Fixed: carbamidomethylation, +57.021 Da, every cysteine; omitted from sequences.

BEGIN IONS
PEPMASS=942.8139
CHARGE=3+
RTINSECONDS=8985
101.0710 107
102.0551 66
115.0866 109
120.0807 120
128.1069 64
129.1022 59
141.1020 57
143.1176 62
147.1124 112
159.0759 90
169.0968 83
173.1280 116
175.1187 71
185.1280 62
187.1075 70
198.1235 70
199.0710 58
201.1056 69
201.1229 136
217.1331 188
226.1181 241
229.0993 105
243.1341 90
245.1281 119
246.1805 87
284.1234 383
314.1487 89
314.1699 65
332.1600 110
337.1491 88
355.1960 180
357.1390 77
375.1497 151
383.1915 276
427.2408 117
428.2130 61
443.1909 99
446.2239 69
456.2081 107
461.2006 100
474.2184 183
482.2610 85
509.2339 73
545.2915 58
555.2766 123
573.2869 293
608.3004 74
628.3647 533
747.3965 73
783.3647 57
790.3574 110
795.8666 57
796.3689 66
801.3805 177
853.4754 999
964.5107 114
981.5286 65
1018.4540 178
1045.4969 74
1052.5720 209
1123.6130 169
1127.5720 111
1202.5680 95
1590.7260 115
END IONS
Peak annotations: 101.0710 imm. Q; 102.0551 imm. E; 120.0807 imm. F; 129.1022 y1-18; 141.1020 internal PA-28; 147.1124 y1; 159.0759 internal TG; 169.0968 internal PA; 173.1280 y3(2+); 185.1280 internal IA; 198.1235 internal QP-28; 201.1056 internal PM-28; 201.1229 b2; 217.1331 internal PF-28; 226.1181 internal QP; 229.0993 internal PM; 243.1341 internal LE; 245.1281 internal PF; 246.1805 y2; 284.1234 internal PAD; 314.1487 internal PFS-18; 314.1699 internal EIA; 332.1600 internal PFS; 375.1497 internal TGTD; 383.1915 internal PADV; 427.2408 y8(2+); 446.2239 a5; 456.2081 b5-18; 461.2006 internal PFSE; 474.2184 b5; 482.2610 y9-18(2+); 509.2339 internal PQPAD; 545.2915 a6; 555.2766 b6-18; 573.2869 b6; 608.3004 internal PQPADV; 628.3647 y6; 783.3647 b8-18; 801.3805 b8; 853.4754 y8; 964.5107 y9-17; 981.5286 y9; 1045.4969 b10; 1052.5720 y10; 1123.6130 y11; 1127.5720 y21(2+); 1590.7260 b15
Peptide: VTGTDVPMPFSESLEIAAQPQPADVVK (prob. 99%)
Modifications: none | Molecular formula: C125H200N30O42S | Calculated monoisotopic mass: 2825.4157 Da | Error: +1.5 ppm | Intensity explained: 82% | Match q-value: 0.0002 | Source protein: Pyruvate dehydrogenase E1 component subunit beta (Bm13737, A0A1I9GCS7) | Observed mass: 2825.420 Da | Stretches of unproven order: V1-T2, G3-D5, P7-M8, P9-F10, S11-E15, P20-Q21, P22-D24

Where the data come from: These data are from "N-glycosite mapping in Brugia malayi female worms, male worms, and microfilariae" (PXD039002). The biological source of the sample is Brugia malayi. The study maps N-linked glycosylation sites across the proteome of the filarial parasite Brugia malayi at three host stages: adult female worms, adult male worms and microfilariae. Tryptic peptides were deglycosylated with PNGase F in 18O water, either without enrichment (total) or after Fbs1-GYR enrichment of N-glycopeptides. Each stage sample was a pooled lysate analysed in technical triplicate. Experimental condition: material: whole worms; time: adult male; treatment: PNGase F deglycosylation in 18O water; extract: total tryptic peptides (no enrichment). Cleaved with trypsin. Spectra were acquired on Q Exactive.